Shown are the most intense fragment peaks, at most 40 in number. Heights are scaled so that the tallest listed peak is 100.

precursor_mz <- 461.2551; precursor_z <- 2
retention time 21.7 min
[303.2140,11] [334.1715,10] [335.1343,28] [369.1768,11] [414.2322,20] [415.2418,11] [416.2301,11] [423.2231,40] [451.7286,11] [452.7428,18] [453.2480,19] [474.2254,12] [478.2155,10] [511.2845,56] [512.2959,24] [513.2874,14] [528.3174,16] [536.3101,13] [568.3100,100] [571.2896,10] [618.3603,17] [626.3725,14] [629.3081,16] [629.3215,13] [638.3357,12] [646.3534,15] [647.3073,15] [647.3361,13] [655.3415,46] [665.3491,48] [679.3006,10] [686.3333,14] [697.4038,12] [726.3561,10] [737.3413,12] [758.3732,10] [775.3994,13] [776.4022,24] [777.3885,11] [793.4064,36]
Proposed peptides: {"KQEIFEK": "firm"}
Precursor error: -1.2 ppm
Intensity explained: 33%
Backbone bonds with an ion: 6 of 6
Protein match: Small ribosomal subunit protein uS15 (rpsO, A0A076IW12)
Protein positions: 8-14
Protein's organism: Phocaeicola dorei
Measured neutral mass: 920.496 Da
Ion assignments:
mz,ion
665.3491,y5
423.2231,y3
793.4064,y6
453.2480,prec-NH3++ 13C
452.7428,prec-NH3++
618.3603,a5
646.3534,b5
536.3101,y4
647.3361,y5-H2O
775.3994,b6
629.3215,b5-NH3
369.1768,b3-NH3
758.3732,b6-NH3

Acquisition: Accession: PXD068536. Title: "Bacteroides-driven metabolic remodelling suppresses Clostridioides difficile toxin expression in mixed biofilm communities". Species of origin: Phocaeicola dorei CL02T00C15. Sample details: strain: CL02T00C15; medium: SAB+ broth. Protease used: trypsin. The mass spectrometer used for acquisition was timsTOF Pro.